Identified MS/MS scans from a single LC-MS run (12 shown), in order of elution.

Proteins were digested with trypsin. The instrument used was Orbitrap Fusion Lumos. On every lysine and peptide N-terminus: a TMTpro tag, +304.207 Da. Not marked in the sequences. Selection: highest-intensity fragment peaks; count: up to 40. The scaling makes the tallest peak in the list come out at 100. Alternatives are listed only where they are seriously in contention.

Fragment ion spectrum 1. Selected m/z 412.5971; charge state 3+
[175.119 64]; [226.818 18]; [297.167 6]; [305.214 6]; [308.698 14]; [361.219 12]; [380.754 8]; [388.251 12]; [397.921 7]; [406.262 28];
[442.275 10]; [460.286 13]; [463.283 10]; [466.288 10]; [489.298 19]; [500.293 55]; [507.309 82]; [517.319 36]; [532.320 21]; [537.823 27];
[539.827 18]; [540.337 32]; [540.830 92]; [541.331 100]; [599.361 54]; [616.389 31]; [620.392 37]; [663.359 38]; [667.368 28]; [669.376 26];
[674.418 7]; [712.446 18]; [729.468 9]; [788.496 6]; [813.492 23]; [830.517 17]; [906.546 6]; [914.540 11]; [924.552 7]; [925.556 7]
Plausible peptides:
1) TTIVSVRR, probability 0.99
PTMs: only the fixed ones
Elemental formula: C47[13C]7H99N15[15N]2O15
Neutral mass: 1234.769 Da
Stretches of unproven order: S5-R7
Annotated peaks: [(175.119, "y1"), (305.214, "intact tag"), (308.698, "y5(2+)"), (406.262, "b1"), (442.275, "int(VSVR)"), (489.298, "b2-H2O"), (500.293, "y4-NH3"), (507.309, "b2"), (517.319, "y4"), (599.361, "y5-NH3"), (616.389, "y5"), (620.392, "b3"), (712.446, "y6-NH3"), (729.468, "y6"), (813.492, "y7-NH3"), (830.517, "y7")]

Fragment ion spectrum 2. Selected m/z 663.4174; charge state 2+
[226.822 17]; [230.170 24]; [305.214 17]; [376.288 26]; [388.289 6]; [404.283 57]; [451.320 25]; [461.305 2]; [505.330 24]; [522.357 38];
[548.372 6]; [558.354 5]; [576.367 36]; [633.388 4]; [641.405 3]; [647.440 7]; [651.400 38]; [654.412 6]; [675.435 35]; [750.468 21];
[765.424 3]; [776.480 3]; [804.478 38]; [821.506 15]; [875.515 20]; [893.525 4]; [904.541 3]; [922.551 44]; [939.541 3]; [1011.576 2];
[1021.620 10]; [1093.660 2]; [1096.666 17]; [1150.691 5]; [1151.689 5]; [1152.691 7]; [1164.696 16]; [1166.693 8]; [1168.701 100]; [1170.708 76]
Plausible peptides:
1) VTAVEAK, probability 0.99
PTMs: only the fixed ones
Elemental formula: C47[13C]14H106N10[15N]4O17
Neutral mass: 1324.820 Da
Stretches of unproven order: none
Annotated peaks: [(305.214, "intact tag"), (376.288, "a1"), (404.283, "b1"), (451.320, "y1"), (505.330, "b2"), (522.357, "y2"), (548.372, "a3"), (558.354, "b3-H2O"), (576.367, "b3"), (633.388, "y3-H2O"), (647.440, "a4"), (651.400, "y3"), (654.412, "precursor-H2O(2+)"), (675.435, "b4"), (750.468, "y4"), (776.480, "a5"), (804.478, "b5"), (821.506, "y5"), (875.515, "b6"), (904.541, "y6-H2O"), (922.551, "y6")]

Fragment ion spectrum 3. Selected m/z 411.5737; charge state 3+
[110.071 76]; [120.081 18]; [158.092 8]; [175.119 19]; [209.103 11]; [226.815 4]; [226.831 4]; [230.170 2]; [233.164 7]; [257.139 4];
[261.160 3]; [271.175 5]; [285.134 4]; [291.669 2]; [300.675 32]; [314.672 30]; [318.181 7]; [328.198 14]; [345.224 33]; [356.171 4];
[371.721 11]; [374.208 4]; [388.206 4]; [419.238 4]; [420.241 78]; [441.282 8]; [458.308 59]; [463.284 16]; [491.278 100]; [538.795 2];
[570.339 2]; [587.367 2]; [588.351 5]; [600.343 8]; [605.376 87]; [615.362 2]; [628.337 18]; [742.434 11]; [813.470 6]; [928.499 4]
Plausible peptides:
1) DAHFIGLR, probability 0.99
PTMs: only the fixed ones
Elemental formula: C50[13C]7H90N14[15N]2O14
Neutral mass: 1231.699 Da
Stretches of unproven order: G6-L7
Annotated peaks: [(110.071, "imm H"), (120.081, "imm F"), (158.092, "y1-NH3"), (175.119, "y1"), (209.103, "int(AH)"), (233.164, "int(FI-CO)"), (257.139, "int(HF-CO)"), (261.160, "int(FI)"), (271.175, "y2-NH3"), (285.134, "int(HF)"), (314.672, "b3(2+)"), (318.181, "int(FIG)"), (328.198, "y3-NH3"), (345.224, "y3"), (356.171, "int(AHF)"), (371.721, "y6(2+)"), (388.206, "b4(2+)"), (420.241, "b1"), (441.282, "y4-NH3"), (458.308, "y4"), (463.284, "a2"), (491.278, "b2"), (588.351, "y5-NH3"), (600.343, "a3"), (605.376, "y5"), (628.337, "b3"), (742.434, "y6"), (813.470, "y7")]

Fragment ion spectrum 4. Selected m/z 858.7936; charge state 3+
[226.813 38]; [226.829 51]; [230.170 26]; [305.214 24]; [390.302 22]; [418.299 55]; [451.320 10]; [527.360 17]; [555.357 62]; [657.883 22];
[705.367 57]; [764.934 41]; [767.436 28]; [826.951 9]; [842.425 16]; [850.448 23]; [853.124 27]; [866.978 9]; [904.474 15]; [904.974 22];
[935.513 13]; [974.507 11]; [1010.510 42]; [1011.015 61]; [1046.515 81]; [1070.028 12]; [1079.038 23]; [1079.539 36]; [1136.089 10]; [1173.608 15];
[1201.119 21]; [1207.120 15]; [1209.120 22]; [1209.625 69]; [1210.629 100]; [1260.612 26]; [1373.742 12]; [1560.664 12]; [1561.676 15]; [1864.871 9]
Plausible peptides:
1) IHPDKDVDGFHPYNVGR, probability 0.90
PTMs: only the fixed ones
Elemental formula: C104[13C]14H178N28[15N]4O32
Neutral mass: 2573.359 Da
Stretches of unproven order: P3-D4, K5-D6, V7-D8, G9-F10, P12-R17
Annotated peaks: [(305.214, "intact tag"), (390.302, "a1"), (418.299, "b1"), (527.360, "a2"), (555.357, "b2"), (657.883, "b6(2+)"), (705.367, "y6"), (764.934, "b8(2+)"), (767.436, "b4"), (842.425, "y7"), (853.124, "precursor-NH3(3+)"), (866.978, "b10(2+)"), (904.474, "y13(2+)"), (904.974, "y13(2+) M+1"), (935.513, "b11(2+)"), (974.507, "int(PDKDVD)"), (1010.510, "y15(2+)"), (1011.015, "y15(2+) M+1"), (1046.515, "y9"), (1070.028, "y16-H2O(2+)"), (1079.038, "y16(2+)"), (1079.539, "y16(2+) M+1"), (1260.612, "y11")]

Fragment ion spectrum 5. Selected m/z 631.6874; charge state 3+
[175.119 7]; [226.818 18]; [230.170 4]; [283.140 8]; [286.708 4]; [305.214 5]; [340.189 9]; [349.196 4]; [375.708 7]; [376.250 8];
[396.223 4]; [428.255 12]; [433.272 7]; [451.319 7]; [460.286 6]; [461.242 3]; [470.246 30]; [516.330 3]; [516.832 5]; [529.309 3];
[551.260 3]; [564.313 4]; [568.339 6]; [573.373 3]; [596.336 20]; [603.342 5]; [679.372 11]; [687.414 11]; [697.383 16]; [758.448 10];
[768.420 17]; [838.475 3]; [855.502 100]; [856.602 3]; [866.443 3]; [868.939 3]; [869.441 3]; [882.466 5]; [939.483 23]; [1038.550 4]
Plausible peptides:
1) AGYTANGVPANISVVR, probability 0.99
PTMs: only the fixed ones
Elemental formula: C77[13C]7H138N22[15N]2O25
Neutral mass: 1892.040 Da
Stretches of unproven order: S13-V15
Annotated peaks: [(175.119, "y1"), (283.140, "int(PAN)"), (305.214, "intact tag"), (376.250, "b1"), (396.223, "int(PANI)"), (428.255, "y8(2+)"), (433.272, "b2"), (460.286, "y4"), (568.339, "a3"), (573.373, "y5"), (596.336, "b3"), (679.372, "b4-H2O"), (687.414, "y6"), (697.383, "b4"), (758.448, "y7"), (768.420, "b5"), (838.475, "y8-NH3"), (855.502, "y8"), (882.466, "b6"), (939.483, "b7"), (1038.550, "b8")]

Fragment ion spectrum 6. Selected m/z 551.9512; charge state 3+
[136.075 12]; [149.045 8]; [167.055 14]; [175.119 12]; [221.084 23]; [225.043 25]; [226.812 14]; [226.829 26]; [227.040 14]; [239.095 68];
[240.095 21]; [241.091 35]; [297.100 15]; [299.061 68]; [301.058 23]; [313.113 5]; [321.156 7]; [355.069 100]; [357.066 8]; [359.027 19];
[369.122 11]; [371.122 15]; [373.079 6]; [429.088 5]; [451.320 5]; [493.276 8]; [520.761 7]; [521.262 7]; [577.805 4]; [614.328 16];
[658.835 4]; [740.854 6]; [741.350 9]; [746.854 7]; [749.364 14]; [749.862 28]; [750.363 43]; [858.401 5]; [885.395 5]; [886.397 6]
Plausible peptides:
1) GMFREDLYYR, probability 0.90
PTMs: only the fixed ones
Elemental formula: C69[13C]7H113N17[15N]2O20S
Neutral mass: 1652.832 Da
Stretches of unproven order: G1-M2, F3-R4, E5-D6, L7-Y8
Annotated peaks: [(136.075, "imm Y"), (175.119, "y1"), (321.156, "y2-NH3"), (493.276, "b2"), (520.761, "b6(2+)"), (521.262, "b6(2+) M+1"), (614.328, "y4"), (658.835, "b8(2+)"), (858.401, "y6")]

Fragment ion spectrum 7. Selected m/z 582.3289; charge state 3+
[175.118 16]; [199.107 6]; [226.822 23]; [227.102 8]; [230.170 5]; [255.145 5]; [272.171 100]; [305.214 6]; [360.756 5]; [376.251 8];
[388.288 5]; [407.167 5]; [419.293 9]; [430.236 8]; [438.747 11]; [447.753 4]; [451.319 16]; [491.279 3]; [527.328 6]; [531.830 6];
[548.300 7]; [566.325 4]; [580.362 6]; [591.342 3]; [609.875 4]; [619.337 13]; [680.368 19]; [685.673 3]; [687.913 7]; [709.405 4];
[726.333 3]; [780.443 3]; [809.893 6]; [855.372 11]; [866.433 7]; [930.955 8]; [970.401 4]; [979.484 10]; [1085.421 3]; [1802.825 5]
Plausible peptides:
1) FGGNLTAAEEK, probability 0.90
PTMs: only the fixed ones
Elemental formula: C65[13C]14H127N15[15N]4O24
Neutral mass: 1743.965 Da
Stretches of unproven order: F1-G3, L5-A7
Annotated peaks: [(305.214, "intact tag"), (451.319, "y1"), (566.325, "b3"), (580.362, "y2"), (680.368, "b4"), (709.405, "y3"), (780.443, "y4")]

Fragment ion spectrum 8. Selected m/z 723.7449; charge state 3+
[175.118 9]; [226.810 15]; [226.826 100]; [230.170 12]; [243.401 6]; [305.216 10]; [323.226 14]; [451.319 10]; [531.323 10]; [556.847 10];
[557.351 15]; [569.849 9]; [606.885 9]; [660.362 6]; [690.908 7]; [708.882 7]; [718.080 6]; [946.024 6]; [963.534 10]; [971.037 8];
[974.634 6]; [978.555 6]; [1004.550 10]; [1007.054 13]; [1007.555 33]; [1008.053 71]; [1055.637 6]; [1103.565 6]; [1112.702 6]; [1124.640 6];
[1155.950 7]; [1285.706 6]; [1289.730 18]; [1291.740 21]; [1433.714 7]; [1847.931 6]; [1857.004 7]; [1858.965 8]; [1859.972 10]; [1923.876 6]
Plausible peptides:
1) KAMQALEEEGVVTR, probability 0.90
PTMs: only the fixed ones
Elemental formula: C81[13C]14H163N21[15N]4O29S
Neutral mass: 2168.213 Da
Stretches of unproven order: K1-A5, L6-E7, G10-T13
Annotated peaks: [(175.118, "y1"), (305.216, "intact tag"), (531.323, "y5"), (569.849, "b5(2+)"), (660.362, "y6"), (690.908, "b7(2+)"), (718.080, "precursor-NH3(3+)")]

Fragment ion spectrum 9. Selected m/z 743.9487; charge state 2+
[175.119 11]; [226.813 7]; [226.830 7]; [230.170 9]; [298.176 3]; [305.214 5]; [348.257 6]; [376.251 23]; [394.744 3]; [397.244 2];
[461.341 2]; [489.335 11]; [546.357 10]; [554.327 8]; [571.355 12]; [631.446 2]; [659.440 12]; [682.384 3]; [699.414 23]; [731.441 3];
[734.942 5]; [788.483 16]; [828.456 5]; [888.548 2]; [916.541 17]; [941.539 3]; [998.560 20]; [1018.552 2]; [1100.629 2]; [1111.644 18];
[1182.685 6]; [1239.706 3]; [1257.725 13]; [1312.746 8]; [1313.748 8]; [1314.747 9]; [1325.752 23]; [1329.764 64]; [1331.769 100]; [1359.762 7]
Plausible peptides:
1) AIGIEQPSLVR, probability 0.99
PTMs: only the fixed ones
Elemental formula: C60[13C]7H116N16[15N]2O19
Neutral mass: 1485.883 Da
Stretches of unproven order: P7-S8, L9-V10
Annotated peaks: [(175.119, "y1"), (298.176, "int(PSL)"), (305.214, "intact tag"), (348.257, "a1"), (376.251, "b1"), (397.244, "int(PSLV)"), (461.341, "a2"), (489.335, "b2"), (546.357, "b3"), (554.327, "y5-NH3"), (571.355, "y5"), (631.446, "a4"), (659.440, "b4"), (682.384, "y6-NH3"), (699.414, "y6"), (734.942, "precursor-H2O(2+)"), (788.483, "b5"), (828.456, "y7"), (888.548, "a6"), (916.541, "b6"), (941.539, "y8"), (998.560, "y9"), (1100.629, "b8"), (1111.644, "y10")]

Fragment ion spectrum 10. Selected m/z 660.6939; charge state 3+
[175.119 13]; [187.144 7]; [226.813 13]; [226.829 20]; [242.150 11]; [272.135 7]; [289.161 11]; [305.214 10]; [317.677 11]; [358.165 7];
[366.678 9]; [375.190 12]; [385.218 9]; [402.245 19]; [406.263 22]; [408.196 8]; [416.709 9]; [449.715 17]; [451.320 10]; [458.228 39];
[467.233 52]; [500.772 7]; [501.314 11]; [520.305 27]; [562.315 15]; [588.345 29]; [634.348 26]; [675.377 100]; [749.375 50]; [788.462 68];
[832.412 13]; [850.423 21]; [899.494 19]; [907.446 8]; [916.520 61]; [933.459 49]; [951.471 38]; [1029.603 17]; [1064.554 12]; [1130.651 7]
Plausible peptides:
1) TNNDTTLQLSSVLNR, probability 0.99
PTMs: only the fixed ones
Elemental formula: C76[13C]7H143N23[15N]2O30
Neutral mass: 1979.060 Da
Stretches of unproven order: none
Annotated peaks: [(175.119, "y1"), (242.150, "int(LQ)"), (272.135, "y2-NH3"), (289.161, "y2"), (305.214, "intact tag"), (385.218, "y3-NH3"), (402.245, "y3"), (406.263, "b1"), (501.314, "y4"), (520.305, "b2"), (588.345, "y5"), (634.348, "b3"), (675.377, "y6"), (749.375, "b4"), (788.462, "y7"), (832.412, "b5-H2O"), (850.423, "b5"), (899.494, "y8-NH3"), (916.520, "y8"), (933.459, "b6-H2O"), (951.471, "b6"), (1029.603, "y9"), (1064.554, "b7"), (1130.651, "y10")]

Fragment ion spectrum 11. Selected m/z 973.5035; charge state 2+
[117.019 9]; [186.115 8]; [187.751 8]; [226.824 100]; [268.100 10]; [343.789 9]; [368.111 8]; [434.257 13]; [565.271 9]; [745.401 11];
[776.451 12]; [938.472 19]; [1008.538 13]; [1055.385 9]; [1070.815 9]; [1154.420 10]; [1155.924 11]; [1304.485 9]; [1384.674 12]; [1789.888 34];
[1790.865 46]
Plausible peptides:
1) EQTLMTPYLQFDR, probability 0.90
PTMs: only the fixed ones
Elemental formula: C81[13C]7H137N19[15N]2O26S
Neutral mass: 1944.992 Da
Stretches of unproven order: T3-L4, M5-T6, P7-L9, Q10-R13
Annotated peaks: [(434.257, "b1"), (565.271, "y4"), (776.451, "b4"), (938.472, "y7"), (1008.538, "b6"), (1384.674, "y11")]

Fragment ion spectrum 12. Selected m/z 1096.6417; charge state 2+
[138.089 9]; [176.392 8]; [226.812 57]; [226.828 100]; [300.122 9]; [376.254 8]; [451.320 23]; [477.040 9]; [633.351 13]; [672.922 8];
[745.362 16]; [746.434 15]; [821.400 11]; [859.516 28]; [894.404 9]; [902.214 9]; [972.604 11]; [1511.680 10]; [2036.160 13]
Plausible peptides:
1) AEGALLINAVGVDDVK, probability 0.90
PTMs: only the fixed ones
Elemental formula: C85[13C]14H168N20[15N]4O30
Neutral mass: 2191.269 Da
Stretches of unproven order: E2-A4, N8-V15
Annotated peaks: [(376.254, "b1"), (451.320, "y1"), (633.351, "b4"), (746.434, "b5"), (859.516, "b6"), (972.604, "b7")]